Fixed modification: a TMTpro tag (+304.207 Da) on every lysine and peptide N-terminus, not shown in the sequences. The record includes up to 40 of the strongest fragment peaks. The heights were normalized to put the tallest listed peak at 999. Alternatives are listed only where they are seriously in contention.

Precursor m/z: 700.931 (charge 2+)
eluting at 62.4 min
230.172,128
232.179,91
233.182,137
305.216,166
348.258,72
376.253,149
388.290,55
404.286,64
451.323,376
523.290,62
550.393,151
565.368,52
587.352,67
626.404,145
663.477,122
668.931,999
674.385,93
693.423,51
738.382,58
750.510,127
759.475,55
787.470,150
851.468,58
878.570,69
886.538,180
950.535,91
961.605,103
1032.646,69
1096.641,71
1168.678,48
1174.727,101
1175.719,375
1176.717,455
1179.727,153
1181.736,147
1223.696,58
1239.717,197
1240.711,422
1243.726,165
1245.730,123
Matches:
  AM[+15.9949]QSLVK	high
Chemical formula: C49[13C]14H111N11[15N]4O17S
Matched intensity: 49%
Bonds covered: 6 of 6
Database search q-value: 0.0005
Neutral mass: 1399.847 Da
Residues the ladder does not order: none
Assignments:
451.323,y1 +K
550.393,y2 +V
663.477,y3 +L
750.510,y4 +S
878.570,y5 +Q
376.253,b1 +A
523.290,b2 +M[+15.9949]
738.382,b4 +QS
851.468,b5 +L
950.535,b6 +V
961.605,y6-CH4SO
587.352,b3-CH4SO
674.385,b4-CH4SO
787.470,b5-CH4SO
886.538,b6-CH4SO
348.258,a1
668.931,p-CH4SO^2+
305.216,tag ion

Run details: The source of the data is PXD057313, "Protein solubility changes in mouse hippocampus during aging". Species of origin: Mus musculus. Experimental condition: run type: fraction series; material: hippocampus; fraction: 15. Protease used: trypsin. These are HCD spectra acquired on Orbitrap Exploris 480.